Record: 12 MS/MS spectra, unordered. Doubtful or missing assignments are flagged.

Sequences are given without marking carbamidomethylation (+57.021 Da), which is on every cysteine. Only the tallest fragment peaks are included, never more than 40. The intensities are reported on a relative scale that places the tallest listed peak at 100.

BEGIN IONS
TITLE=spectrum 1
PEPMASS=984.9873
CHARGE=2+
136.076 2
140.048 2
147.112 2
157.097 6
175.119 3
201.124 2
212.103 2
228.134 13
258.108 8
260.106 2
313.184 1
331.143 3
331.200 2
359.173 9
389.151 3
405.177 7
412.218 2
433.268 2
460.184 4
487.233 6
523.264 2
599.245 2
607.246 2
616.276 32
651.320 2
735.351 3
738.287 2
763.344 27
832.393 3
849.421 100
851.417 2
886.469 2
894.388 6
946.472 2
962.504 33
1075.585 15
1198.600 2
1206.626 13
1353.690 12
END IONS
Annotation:
157.097: b1
175.119: y1
228.134: b2
258.108: internal QE
260.106: internal MQ
331.143: internal AMQ
359.173: b3
389.151: internal MQE
405.177: internal QEF
460.184: internal AMQE
487.233: b4
523.264: y4
599.245: b5-NH3
616.276: b5
651.320: y6
735.351: a6
763.344: b6
832.393: y8-NH3
849.421: y8
894.388: b7
962.504: y9
1075.585: y10
1206.626: y11
1353.690: y12
Top candidate: [Carbamyl]-LAMQEFMLLPTGASNFR (confidence 0.90)
Modifications: carbamylation on the N-terminus; Measured neutral mass: 1967.960 Da

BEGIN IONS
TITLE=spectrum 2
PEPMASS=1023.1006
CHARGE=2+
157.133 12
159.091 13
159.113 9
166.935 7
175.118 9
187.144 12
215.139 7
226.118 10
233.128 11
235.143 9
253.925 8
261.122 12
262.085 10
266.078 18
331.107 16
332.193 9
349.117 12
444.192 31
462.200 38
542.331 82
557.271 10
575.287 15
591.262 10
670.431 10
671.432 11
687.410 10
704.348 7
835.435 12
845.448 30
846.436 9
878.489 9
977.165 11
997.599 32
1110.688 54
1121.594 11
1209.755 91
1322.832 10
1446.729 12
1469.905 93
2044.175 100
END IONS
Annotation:
262.085: b2
331.107: b3-H2O
332.193: y3
349.117: b3
444.192: b4-H2O
462.200: b4
542.331: y5
557.271: b5-H2O
575.287: b5
670.431: y6
671.432: y6 M+1
704.348: b6-H2O
835.435: b7
997.599: y9
1110.688: y10
1209.755: y11
1322.832: y12
1469.905: y13
2044.175: prec
Top candidate: TCSLIFIVLDVLKPLGQK isolated at M+1 (confidence 0.99)
Modifications: only the fixed ones; Measured neutral mass: 2044.187 Da (M+1 peak)

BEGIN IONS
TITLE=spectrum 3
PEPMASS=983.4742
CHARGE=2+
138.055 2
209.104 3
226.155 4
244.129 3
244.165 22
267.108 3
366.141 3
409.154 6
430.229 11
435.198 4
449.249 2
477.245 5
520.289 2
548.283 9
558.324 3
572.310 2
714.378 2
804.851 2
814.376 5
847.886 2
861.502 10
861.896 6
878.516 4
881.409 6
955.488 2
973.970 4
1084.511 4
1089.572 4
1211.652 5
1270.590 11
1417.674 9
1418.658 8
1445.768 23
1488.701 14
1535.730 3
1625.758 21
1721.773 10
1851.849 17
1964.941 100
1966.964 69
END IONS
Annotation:
226.155: y2-H2O
244.165: y2
430.229: y4
435.198: internal PEHA
449.249: a4
477.245: b4
520.289: a5
548.283: b5
558.324: y5
881.409: b8
955.488: y8
973.970: prec-H2O^2
1270.590: y11
1417.674: y12
1488.701: y13
1535.730: b13
1625.758: y14
1721.773: b15
1851.849: y16
1964.941: prec
Top candidate: LPEHAFADESYFKGEPK isolated at M+1 (confidence 0.99)
Modifications: none; Measured neutral mass: 1964.934 Da (M+1 peak)

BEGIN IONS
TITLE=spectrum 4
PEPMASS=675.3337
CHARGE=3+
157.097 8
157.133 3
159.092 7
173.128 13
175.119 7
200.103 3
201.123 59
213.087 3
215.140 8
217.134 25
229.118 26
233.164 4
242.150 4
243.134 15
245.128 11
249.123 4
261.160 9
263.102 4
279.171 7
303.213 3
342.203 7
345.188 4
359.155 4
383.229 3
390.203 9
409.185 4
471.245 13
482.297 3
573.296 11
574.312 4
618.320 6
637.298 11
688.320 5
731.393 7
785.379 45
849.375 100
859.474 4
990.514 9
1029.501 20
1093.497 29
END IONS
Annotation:
175.119: y1
200.103: internal AQ
201.123: a2
213.087: internal PD
215.140: internal LE-CO
217.134: internal PF-CO
229.118: b2
233.164: internal FL-CO
243.134: internal LE
245.128: internal PF
261.160: internal FL
342.203: b3
345.188: y3-CH4SO
390.203: internal LEF
409.185: y3
471.245: b4
573.296: y5-CH4SO
618.320: b5
637.298: y5
731.393: b6
785.379: y7-CH4SO
849.375: y7
1029.501: y9-CH4SO
1093.497: y9
Top candidate: DILEFLAQPFPDIDM[Oxidation]SR isolated at M+1 (confidence 0.99)
Modifications: oxidation on M15; Measured neutral mass: 2022.979 Da (M+1 peak)

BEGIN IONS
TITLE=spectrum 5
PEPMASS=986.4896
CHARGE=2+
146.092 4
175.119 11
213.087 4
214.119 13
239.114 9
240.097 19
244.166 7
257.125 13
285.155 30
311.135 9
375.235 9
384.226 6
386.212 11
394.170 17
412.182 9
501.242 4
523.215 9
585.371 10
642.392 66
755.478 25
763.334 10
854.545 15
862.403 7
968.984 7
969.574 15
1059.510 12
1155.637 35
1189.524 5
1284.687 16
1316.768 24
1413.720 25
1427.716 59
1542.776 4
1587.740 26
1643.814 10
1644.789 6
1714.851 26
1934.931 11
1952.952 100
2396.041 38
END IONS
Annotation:
175.119: y1
214.119: b2
285.155: b3
384.226: b4
1059.510: y8
1427.716: y12
1587.740: y13
Top candidate: VNAVCPGTIYTESLQYR isolated at M+1 (confidence 0.90)
Modifications: only the fixed ones; Measured neutral mass: 1970.965 Da (M+1 peak)

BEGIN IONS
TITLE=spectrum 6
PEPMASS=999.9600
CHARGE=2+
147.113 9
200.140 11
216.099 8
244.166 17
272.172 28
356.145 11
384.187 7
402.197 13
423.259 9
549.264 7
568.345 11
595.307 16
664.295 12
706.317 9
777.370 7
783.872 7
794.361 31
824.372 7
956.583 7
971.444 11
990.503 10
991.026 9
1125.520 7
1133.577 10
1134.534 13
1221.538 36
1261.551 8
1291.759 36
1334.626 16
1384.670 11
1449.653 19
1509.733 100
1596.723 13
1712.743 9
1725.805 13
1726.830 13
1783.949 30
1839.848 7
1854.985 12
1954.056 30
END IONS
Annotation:
147.113: y1
384.187: b4-H2O
402.197: b4
423.259: y3
549.264: b5
595.307: y5
664.295: b6
777.370: b7
824.372: y7
971.444: y8
1221.538: y10
1334.626: y11
1449.653: y12
1596.723: y13
1839.848: y15
Top candidate: ASKDFDLSYFNDGDYIK isolated at M+1 (confidence 0.99)
Modifications: none; Measured neutral mass: 1997.905 Da (M+1 peak)

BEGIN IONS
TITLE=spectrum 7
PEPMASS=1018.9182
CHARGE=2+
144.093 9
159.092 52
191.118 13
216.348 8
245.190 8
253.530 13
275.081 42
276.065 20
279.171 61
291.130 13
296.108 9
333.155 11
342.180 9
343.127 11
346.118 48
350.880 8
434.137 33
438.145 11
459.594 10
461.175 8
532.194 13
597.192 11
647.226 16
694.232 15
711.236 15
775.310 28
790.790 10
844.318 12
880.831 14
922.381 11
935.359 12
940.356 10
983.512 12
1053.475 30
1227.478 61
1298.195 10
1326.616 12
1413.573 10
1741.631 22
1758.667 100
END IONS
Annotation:
159.092: immonium W
275.081: internal NC
276.065: internal DC
279.171: y2
333.155: internal NAF
346.118: internal CNA
434.137: b4
438.145: internal CYN
532.194: internal WCNA
597.192: b5
711.236: b6
844.318: b13^2
1053.475: y8
1227.478: b10
1326.616: y10
1413.573: b11
1741.631: b14-NH3
1758.667: b14
Top candidate: ASDCYNCLKDWCNAFL (confidence 0.99)
Modifications: only the fixed ones; Measured neutral mass: 2035.822 Da

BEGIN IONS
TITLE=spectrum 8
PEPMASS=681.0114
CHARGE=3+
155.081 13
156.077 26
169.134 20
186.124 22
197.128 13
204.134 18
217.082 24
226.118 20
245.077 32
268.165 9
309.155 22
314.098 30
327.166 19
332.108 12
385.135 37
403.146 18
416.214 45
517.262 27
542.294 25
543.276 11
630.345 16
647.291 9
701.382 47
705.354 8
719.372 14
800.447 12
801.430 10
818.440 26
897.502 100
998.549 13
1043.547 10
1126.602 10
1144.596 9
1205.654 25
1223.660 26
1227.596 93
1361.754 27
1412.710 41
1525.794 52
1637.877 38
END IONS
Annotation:
156.077: y1
217.082: a2
245.077: b2
314.098: b3-H2O
332.108: b3
385.135: b4-H2O
403.146: b4
543.276: y4
1227.596: y10
1412.710: y12
1525.794: y13
Top candidate: DESAIIGKPLTCNVVCKH (confidence 0.90)
Modifications: only the fixed ones; Measured neutral mass: 2040.012 Da

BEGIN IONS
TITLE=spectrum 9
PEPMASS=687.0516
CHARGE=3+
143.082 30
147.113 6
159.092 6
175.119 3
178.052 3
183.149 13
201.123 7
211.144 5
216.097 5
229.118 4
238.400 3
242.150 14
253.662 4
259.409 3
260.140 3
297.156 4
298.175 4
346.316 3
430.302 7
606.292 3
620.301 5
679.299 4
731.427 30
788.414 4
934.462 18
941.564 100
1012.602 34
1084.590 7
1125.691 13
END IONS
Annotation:
143.082: b1
147.113: y1
183.149: internal PI-CO
201.123: internal IS
211.144: internal PI
216.097: internal SQ
242.150: b2
298.175: internal PIS
430.302: y4
620.301: b5
731.427: y7
934.462: b8
941.564: y9
1012.602: y10
1125.691: y11
Top candidate: [Carbamyl]-VVSQYSNLLAPISVDAVLK (confidence 0.85)
Modifications: carbamylation on the N-terminus; Measured neutral mass: 2058.133 Da

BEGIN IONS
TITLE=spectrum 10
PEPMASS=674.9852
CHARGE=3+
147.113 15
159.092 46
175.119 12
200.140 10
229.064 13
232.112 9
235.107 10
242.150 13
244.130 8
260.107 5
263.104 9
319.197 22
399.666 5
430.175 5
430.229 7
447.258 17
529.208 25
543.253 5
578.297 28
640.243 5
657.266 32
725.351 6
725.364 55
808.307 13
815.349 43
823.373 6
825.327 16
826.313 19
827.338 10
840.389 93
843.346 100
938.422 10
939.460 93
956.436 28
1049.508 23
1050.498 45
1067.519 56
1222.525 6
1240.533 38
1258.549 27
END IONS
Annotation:
147.113: y1
159.092: immonium W
200.140: y2-H2O
229.064: b2
232.112: internal MQ-CO
235.107: internal DF-CO
242.150: internal IQ
244.130: internal KD
260.107: internal MQ
263.104: internal DF
319.197: y3
430.175: internal DQW
430.229: y4-NH3
447.258: y4
529.208: b5
543.253: internal DQWI
578.297: y5
640.243: b6-NH3
657.266: b6
725.364: y6
815.349: a7
823.373: y7-NH3
825.327: b7-H2O
826.313: b7-NH3
840.389: y7
843.346: b7
938.422: b8-H2O
939.460: y8
956.436: b8
1049.508: y9-H2O
1050.498: y9-NH3
1067.519: y9
Top candidate: MN[Ammonia-loss]GKDQWIQVDFMQTAK (confidence 0.70)
Measured neutral mass: 2021.934 Da

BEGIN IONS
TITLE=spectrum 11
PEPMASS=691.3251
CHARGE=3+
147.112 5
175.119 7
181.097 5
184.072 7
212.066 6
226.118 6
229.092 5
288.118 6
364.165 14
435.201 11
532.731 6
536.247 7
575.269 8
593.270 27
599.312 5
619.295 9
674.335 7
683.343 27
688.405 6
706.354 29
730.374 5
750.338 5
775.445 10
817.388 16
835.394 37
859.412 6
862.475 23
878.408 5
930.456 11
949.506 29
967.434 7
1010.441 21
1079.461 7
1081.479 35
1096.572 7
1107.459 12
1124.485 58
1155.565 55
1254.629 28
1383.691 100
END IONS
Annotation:
147.112: y1
184.072: b2-H2O
229.092: internal NN
364.165: y3
435.201: y4
536.247: y5
575.269: b5
593.270: y6
706.354: y7
817.388: y8-H2O
835.394: y8
1010.441: b9
1107.459: b10-NH3
1124.485: b10
Top candidate: [Carbamyl]-TGVHHYTGNNIELGTACGK (confidence 0.80)
Measured neutral mass: 2070.953 Da

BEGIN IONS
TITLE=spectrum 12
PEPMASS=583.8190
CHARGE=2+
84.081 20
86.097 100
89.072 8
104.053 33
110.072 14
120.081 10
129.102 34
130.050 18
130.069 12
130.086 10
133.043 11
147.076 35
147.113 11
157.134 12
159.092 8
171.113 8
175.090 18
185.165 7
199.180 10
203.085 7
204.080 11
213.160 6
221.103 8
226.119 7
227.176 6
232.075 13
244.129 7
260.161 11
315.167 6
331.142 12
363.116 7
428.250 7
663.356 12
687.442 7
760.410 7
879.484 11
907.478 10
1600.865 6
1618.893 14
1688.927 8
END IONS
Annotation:
86.097: immonium L/I
110.072: immonium H
120.081: immonium F
130.050: y1-NH3
147.076: y1
260.161: y2
663.356: b6
760.410: b7
879.484: a8
907.478: b8
Top candidate: IQVHANPFLQ (confidence 0.75)
Measured neutral mass: 1165.623 Da

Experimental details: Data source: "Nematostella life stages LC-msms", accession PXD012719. The sample under study is from Nematostella vectensis. Digest: trypsin. The spectra were recorded on Q Exactive. Fragment peaks have been charge-reduced to 1+ wherever their charge could be determined.